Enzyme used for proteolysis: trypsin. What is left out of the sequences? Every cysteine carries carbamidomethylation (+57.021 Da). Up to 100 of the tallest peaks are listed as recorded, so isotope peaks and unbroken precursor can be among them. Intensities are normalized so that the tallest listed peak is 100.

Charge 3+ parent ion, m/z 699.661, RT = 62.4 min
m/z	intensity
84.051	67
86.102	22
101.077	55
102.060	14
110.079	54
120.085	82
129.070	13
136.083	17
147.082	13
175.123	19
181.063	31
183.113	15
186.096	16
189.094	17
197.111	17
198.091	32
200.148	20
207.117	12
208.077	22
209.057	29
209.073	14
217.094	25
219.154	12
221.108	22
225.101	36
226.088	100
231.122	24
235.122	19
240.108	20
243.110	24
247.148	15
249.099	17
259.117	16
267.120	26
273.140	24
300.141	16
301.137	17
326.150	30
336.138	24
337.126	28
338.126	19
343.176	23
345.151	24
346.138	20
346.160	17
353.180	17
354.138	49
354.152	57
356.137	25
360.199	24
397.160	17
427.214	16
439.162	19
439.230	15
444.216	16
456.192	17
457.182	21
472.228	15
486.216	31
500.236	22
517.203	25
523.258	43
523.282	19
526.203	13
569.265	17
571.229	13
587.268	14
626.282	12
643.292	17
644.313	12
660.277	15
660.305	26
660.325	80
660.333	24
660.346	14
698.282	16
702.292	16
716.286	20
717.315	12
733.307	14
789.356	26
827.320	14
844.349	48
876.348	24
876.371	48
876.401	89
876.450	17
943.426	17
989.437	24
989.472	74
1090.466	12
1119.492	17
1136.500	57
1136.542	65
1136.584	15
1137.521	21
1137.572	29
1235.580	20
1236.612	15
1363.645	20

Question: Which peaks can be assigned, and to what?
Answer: 175.12 (y1), 225.10 (b2-H2O), 226.09 (b2-NH3), 243.11 (b2), 343.18 (a3), 354.14 (b3-NH3), 360.20 (y3), 500.24 (b4-H2O), 517.20 (internal-SEHY), 523.26 (y4), 587.27 (b5-H2O), 643.29 (y5-NH3), 660.33 (y5), 716.29 (b6-H2O), 789.36 (y6), 844.35 (b7-H2O), 876.40 (y7), 943.43 (b8-H2O), 989.47 (y8), 1090.47 (b9-H2O), 1119.49 (y9-NH3), 1136.54 (y9), 1235.58 (y10), 1363.65 (y11)

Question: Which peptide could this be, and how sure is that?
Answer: QNQFSEQVFLSEHYNAR 0.99

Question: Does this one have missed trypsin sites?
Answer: Zero.

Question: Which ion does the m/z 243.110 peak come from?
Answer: m/z: 243.110 | Ion: b2 | Description: the first 2 residues (QN), charge 1+

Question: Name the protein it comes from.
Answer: Ribosomal protein uS12 methylthiotransferase RimO (rimO, O25434, Helicobacter pylori), residues 118 to 134.